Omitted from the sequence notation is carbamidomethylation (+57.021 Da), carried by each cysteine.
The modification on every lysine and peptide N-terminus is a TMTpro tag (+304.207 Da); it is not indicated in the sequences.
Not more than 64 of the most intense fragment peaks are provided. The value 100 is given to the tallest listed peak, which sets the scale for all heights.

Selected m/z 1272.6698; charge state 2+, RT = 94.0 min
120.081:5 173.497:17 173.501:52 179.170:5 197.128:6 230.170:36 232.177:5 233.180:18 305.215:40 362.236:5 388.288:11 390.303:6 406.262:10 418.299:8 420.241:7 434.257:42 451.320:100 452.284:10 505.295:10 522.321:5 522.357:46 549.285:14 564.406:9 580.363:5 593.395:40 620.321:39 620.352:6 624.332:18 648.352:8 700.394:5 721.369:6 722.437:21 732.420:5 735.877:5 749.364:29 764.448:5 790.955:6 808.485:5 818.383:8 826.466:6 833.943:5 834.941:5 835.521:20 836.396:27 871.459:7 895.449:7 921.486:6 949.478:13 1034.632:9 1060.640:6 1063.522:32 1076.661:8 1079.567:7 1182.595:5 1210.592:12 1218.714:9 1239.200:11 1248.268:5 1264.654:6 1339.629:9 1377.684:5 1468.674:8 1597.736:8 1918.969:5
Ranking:
1) EADESLNFEEQILEAAK, 0.99
Chemical formula: C99[13C]14H180N22[15N]4O39 | Share of listed intensity explained: 58% | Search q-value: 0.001 | Observed mass: 2543.325 Da | Stretches of unproven order: Q11-I12
Fragment matches: 120.081 -> Imm-F, 305.215 -> intact tag, 406.262 -> a1, 434.257 -> b1, 451.320 -> y1, 505.295 -> b2, 522.357 -> y2, 593.395 -> y3, 620.321 -> b3, 721.369 -> a4, 722.437 -> y4, 749.364 -> b4, 818.383 -> b5-H2O, 835.521 -> y5, 836.396 -> b5, 921.486 -> a6, 949.478 -> b6, 1063.522 -> b7, 1076.661 -> y7, 1182.595 -> a8, 1210.592 -> b8, 1339.629 -> b9, 1468.674 -> b10

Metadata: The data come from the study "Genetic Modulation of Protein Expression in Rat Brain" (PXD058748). Derived from Rattus norvegicus. Conditions of this sample: material: whole brain. Proteolytic enzyme: trypsin. Instrument: Orbitrap Fusion, HCD.